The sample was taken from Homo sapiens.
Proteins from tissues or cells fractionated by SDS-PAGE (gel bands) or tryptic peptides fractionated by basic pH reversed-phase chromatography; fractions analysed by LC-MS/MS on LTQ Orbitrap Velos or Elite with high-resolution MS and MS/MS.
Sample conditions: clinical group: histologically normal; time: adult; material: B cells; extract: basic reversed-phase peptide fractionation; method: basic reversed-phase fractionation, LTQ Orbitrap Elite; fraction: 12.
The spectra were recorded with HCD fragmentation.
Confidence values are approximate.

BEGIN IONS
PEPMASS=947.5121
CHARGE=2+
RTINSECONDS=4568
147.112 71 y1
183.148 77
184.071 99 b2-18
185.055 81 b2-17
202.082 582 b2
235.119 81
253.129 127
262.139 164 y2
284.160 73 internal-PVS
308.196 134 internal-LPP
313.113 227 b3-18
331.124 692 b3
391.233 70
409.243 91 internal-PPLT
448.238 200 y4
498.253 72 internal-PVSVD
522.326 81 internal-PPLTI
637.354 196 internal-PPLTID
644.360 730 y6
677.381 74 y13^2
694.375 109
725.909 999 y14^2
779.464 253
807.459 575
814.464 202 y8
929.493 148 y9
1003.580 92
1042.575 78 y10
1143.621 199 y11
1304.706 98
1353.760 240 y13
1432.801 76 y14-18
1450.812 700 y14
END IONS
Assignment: NSELPPLTIDGIPVSVDK
Confidence: 0.99
Modified residues: none; Molecular formula: C84H140N20O29; Matched intensity: 81%; Bonds covered: 12 of 17; Protein: Nuclear respiratory factor 1 (NRF1, Q16656); Position in protein: 182-199; Organism: Homo sapiens; Precursor neutral mass: 1893.010 Da; Order not fixed by the main ion series: N1-S2, P6-L7, G11-I12, P13-V14, S15-V16